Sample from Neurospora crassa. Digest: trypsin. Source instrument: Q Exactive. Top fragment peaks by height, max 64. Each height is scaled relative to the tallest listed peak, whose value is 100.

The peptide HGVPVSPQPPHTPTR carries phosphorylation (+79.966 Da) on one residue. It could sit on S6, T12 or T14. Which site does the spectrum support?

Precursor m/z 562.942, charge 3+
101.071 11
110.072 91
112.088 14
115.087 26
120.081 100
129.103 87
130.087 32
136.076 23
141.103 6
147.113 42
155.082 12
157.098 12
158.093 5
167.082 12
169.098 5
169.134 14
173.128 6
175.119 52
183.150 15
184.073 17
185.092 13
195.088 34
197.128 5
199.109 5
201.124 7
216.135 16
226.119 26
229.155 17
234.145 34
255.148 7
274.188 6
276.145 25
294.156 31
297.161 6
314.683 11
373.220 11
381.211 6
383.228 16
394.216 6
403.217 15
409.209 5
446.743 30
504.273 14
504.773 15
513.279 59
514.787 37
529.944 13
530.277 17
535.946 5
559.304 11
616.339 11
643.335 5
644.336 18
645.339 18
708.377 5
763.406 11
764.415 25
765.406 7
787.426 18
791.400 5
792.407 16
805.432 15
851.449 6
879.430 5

There is a fit between y7++ at 403.217, y6 at 708.377 and y7 at 805.432 and S6, and none between y7++ at 403.217, y6 at 708.377 and y7 at 805.432 and T12. The ion evidence from y3 at 373.220, y7++ at 403.217 and y7 at 805.432 matches a modified S6 and not a modification on T14. Site = S6; peptide = HGVPVS(ph)PQPPHTPTR.

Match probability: 95%
Identified fragments: imm. Q 101.07, imm. H 110.07, imm. R-NH3 112.09, y1-NH3 158.09, y1 175.12, b2 195.09, b3-H2O 276.15, b3 294.16, y5-H2O++ 297.16, y3 373.22, y7-H2O++ 394.22, y7++ 403.22, b6-H3PO4 559.30, y6 708.38, y7-H2O 787.43, y7 805.43